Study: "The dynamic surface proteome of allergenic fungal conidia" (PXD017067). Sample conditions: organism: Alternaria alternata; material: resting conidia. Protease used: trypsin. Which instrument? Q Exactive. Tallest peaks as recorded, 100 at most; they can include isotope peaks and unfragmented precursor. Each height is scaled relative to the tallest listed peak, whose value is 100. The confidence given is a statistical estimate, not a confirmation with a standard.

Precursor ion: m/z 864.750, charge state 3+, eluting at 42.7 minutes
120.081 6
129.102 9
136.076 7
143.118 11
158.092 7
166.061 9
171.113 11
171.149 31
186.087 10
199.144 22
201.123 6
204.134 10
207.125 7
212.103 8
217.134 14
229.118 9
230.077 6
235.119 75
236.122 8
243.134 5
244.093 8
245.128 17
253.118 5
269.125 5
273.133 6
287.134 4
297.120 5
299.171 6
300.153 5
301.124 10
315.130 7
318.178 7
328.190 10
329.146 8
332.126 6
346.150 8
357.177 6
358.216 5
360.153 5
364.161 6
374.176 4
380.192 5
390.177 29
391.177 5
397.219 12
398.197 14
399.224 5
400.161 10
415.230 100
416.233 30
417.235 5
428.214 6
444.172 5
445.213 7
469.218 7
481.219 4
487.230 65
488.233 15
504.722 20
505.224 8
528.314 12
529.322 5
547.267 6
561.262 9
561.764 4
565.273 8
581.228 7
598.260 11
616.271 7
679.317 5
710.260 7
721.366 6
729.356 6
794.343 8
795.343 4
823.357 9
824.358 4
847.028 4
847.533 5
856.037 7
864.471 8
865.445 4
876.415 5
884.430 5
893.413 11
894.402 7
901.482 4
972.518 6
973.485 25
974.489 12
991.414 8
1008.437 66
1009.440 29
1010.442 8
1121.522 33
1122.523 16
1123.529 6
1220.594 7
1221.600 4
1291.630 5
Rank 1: NAIEHNDVDIVAVNDPFIEPHYA
Match probability: 99%
Mods: none
Molecular formula: C116H170N30O38
Calculated mass: 2591.2292 Da
Specificity: one end was not made by the enzyme
Peaks accounted for:
m/z 253.118: y2
m/z 390.177: y3
m/z 487.230: y4
m/z 616.271: y5
m/z 729.356: y6
m/z 973.485: y8
m/z 186.087: b2
m/z 299.171: b3
m/z 428.214: b4
m/z 565.273: b5
m/z 679.317: b6
m/z 794.343: b7
m/z 893.413: b8
m/z 1008.437: b9
m/z 504.722: b9++
m/z 1121.522: b10
m/z 561.262: b10++
m/z 1220.594: b11
m/z 1291.630: b12
m/z 469.218: y4-H2O
m/z 598.260: y5-H2O
m/z 547.267: b5-H2O
m/z 991.414: b9-NH3
m/z 158.092: a2
m/z 329.146: internal-NDV
m/z 346.150: internal-EPH-H2O
m/z 358.216: internal-PFI
m/z 360.153: internal-DPF
m/z 364.161: internal-EPH
m/z 380.192: internal-IEH
m/z 399.224: internal-DIVA
m/z 444.172: internal-NDVD
m/z 721.366: internal-PFIEPH
m/z 120.081: F immonium
m/z 136.076: Y immonium
m/z 391.177: y3 13C
m/z 488.233: y4 13C
m/z 505.224: b9++ 13C
m/z 561.764: b10++ 13C
m/z 795.343: b7 13C
m/z 974.489: y8 13C
m/z 1009.440: b9 13C
m/z 1010.442: b9 13C2
m/z 1122.523: b10 13C
m/z 1123.529: b10 13C2
m/z 1221.600: b11 13C